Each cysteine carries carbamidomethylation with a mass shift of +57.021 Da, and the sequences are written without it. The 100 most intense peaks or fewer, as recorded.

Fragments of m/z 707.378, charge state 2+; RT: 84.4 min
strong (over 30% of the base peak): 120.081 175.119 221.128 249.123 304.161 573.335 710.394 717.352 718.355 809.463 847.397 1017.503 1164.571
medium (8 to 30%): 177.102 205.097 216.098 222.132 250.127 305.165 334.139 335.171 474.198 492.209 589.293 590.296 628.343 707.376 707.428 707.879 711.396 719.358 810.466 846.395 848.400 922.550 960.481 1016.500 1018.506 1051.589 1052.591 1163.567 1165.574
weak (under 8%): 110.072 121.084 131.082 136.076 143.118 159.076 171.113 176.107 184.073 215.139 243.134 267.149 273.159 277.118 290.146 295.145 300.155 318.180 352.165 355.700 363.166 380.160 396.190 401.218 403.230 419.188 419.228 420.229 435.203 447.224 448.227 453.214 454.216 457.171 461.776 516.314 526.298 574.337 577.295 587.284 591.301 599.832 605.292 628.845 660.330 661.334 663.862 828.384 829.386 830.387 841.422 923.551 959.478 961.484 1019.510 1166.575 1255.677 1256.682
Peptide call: SAGFEIVHGLLDR
Probability correct: 99%
Mods: none | Chemical formula: C63H100N18O19 | Intensity explained: 38% | Bond coverage: 12 of 12 | From protein: Phenylalanine--tRNA ligase beta subunit (A0A0F7SK82)
Identified fragments: 110.072 is imm H, 120.081 is imm F, 121.084 is imm F isotope, 131.082 is a2, 159.076 is b2, 175.119 is y1, 216.098 is b3, 290.146 is y2, 334.139 is int GFE, 335.171 is a4, 355.700 is y6²⁺, 363.166 is b4, 403.230 is y3, 447.224 is int GFEI, 448.227 is int GFEI isotope, 461.776 is y8²⁺, 474.198 is b5-H2O, 492.209 is b5, 516.314 is y4, 526.298 is y9²⁺, 573.335 is y5, 574.337 is y5 isotope, 577.295 is a6, 587.284 is b6-H2O, 599.832 is y10²⁺, 605.292 is b6, 628.343 is y11²⁺, 628.845 is y11²⁺ isotope, 663.862 is y12²⁺, 707.376 is prec²⁺, 707.879 is prec²⁺ isotope, 710.394 is y6, 711.396 is y6 isotope, 809.463 is y7, 810.466 is y7 isotope, 841.422 is b8, 922.550 is y8, 923.551 is y8 isotope, 1051.589 is y9, 1052.591 is y9 isotope, 1255.677 is y11, 1256.682 is y11 isotope
Probable co-eluting peptide: TFFGLEGAGLDER/2 at m/z 706.35, with 249.123 is b2, 304.161 is y2, 396.190 is b3, 419.188 is y3, 453.214 is b4, 589.293 is y5, 660.330 is y6, 717.352 is y7, 846.395 is y8, 959.478 is y9, 1016.500 is y10, 1163.567 is y11

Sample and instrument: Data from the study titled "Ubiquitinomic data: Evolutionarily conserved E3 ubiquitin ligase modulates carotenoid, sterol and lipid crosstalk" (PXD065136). organism=Phaffia rhodozyma. Sample details: strain: CBS 6938; material: cells; time: 12 h culture; extract: K-ε-GG ubiquitin remnant peptide enrichment. Proteins were proteolysed with trypsin. Fragmentation: HCD; instrument: Q Exactive HF-X.